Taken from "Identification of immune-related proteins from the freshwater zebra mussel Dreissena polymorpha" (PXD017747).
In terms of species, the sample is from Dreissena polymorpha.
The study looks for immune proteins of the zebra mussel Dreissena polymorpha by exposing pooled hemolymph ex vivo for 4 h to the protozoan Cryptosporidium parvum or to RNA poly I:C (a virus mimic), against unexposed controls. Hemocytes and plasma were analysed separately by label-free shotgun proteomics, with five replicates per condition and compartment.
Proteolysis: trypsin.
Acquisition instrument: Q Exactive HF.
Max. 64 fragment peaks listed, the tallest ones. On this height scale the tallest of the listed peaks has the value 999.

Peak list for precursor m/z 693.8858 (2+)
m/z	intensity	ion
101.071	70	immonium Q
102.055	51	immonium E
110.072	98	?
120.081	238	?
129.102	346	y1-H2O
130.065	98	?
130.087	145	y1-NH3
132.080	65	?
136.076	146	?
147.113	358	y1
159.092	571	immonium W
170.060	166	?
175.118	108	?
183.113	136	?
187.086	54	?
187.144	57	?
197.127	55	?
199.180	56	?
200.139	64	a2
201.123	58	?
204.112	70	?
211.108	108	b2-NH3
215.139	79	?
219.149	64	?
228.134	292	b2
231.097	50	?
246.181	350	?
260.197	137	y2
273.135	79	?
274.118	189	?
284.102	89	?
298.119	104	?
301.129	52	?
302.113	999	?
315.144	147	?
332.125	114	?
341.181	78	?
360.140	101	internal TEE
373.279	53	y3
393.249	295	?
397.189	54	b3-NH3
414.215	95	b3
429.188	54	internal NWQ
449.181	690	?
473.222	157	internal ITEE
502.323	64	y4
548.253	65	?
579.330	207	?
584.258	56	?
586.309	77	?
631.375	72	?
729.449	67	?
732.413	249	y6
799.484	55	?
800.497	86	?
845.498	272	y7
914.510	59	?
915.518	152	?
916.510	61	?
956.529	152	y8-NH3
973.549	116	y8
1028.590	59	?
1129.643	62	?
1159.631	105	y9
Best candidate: LNWQITEELIK
Conf.: confident
Mods: none | Elemental formula: C64H103N15O19 | Monoisotopic mass: 1385.7555 Da | Error: +1.1 ppm | Intensity explained: 38% | Backbone bonds with an ion: 8 of 10 | From protein: Peptidase M3A/M3B catalytic domain-containing protein (DPMN_137529, A0A9D4G236) | Protein positions: 9-19 | Observed mass: 1385.757 Da | Order taken from the database: L1-N2, T6-E7